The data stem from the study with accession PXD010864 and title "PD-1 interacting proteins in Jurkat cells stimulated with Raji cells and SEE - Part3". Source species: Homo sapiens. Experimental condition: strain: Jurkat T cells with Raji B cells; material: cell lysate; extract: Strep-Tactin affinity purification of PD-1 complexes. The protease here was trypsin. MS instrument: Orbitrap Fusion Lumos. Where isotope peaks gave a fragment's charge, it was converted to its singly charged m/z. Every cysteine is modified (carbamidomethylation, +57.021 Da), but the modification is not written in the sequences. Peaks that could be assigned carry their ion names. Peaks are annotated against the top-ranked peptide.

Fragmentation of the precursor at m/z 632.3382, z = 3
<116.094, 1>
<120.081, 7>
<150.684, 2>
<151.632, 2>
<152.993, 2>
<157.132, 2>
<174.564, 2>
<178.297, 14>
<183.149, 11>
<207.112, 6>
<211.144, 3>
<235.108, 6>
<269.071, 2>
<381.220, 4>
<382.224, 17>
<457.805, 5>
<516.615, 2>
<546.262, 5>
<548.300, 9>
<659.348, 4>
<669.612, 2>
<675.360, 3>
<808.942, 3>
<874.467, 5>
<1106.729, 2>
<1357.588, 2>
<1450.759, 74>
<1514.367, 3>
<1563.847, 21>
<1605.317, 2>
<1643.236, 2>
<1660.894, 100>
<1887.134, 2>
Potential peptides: unknown